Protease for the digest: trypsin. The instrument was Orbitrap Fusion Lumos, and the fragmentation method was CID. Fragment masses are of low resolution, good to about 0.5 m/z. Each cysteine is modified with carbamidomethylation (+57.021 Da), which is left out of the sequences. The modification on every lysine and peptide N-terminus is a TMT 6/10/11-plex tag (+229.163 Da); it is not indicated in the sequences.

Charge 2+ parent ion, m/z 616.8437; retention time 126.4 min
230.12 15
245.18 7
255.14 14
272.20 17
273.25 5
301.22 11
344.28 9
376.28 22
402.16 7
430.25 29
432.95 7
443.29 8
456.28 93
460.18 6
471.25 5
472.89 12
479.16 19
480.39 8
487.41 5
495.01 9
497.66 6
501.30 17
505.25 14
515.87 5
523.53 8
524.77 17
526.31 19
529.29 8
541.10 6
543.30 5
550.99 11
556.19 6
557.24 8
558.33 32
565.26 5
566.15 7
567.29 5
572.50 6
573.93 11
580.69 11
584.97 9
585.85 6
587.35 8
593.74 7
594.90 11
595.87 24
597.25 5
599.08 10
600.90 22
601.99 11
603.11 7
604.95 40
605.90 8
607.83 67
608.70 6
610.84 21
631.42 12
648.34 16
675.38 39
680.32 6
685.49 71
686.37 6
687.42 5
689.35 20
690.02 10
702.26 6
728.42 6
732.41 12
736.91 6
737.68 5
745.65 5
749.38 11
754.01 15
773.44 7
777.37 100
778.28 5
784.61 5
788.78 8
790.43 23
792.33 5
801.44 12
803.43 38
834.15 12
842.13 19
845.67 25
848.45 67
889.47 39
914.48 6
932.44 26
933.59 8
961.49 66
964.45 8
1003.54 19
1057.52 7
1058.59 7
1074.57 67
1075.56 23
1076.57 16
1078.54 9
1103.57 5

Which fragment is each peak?
255.14 (y2-NH3) | 272.20 (y2) | 301.22 (b1) | 430.25 (b2) | 456.28 (y4) | 501.30 (b3) | 607.83 (precursor-H2O++) | 648.34 (b4) | 732.41 (y6) | 749.38 (a5) | 777.37 (b5) | 778.28 (b5 isotope) | 803.43 (y7) | 848.45 (b6) | 914.48 (y8-H2O) | 932.44 (y8) | 961.49 (b7) | 1058.59 (b8)

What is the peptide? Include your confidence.
1. AEAFEAIPR, probability 0.99

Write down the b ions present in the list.
b1, b2, b3, b4, b5, b6, b7 and b8.

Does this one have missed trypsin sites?
Zero.

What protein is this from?
T-complex protein 1 subunit theta (Cct8, D4ACB8), residues 442 to 450.